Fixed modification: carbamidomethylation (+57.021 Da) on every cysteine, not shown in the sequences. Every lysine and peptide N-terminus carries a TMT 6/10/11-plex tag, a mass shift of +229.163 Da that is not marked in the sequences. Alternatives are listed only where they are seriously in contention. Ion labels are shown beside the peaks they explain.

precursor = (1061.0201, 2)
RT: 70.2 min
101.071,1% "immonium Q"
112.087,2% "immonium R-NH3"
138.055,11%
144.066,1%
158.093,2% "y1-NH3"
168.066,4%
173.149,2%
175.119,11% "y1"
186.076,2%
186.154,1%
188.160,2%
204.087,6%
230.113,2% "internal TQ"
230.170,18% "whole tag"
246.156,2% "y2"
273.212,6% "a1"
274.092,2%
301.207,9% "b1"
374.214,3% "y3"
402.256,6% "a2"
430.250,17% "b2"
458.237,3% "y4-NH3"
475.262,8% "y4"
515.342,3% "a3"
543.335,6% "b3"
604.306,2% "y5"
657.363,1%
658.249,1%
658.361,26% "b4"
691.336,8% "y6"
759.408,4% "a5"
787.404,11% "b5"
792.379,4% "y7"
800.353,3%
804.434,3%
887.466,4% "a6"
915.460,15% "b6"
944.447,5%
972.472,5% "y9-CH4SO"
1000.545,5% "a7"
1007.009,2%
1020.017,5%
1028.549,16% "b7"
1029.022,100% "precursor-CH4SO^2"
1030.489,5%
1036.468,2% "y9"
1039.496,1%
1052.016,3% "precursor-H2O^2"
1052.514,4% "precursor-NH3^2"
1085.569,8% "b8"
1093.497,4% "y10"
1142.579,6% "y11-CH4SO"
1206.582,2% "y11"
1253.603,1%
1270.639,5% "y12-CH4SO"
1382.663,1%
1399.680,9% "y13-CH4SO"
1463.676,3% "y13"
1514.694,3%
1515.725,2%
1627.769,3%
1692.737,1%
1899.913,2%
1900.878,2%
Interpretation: AELDEQLGPM[+15.9949]TSETQAR
Certainty: 98%
Monoisotopic mass: 2120.0259 Da
Mass error: -0.1 ppm
Matched intensity: 82%
Neutral mass: 2120.026 Da
Residues whose order the peaks leave open: P9-M10

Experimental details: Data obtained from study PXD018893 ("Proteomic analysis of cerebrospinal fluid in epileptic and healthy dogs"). The sample was obtained from Canis lupus familiaris. Cerebrospinal fluid proteomes of healthy dogs, dogs with idiopathic epilepsy with or without antiepileptic medication, and dogs with seizures due to structural brain abnormalities were compared. Individual samples were TMT-labelled and multiplexed with a pooled internal standard. Recorded for this sample: material: cerebrospinal fluid. The protein sample was treated with trypsin for digestion. MS used: Q Exactive Plus.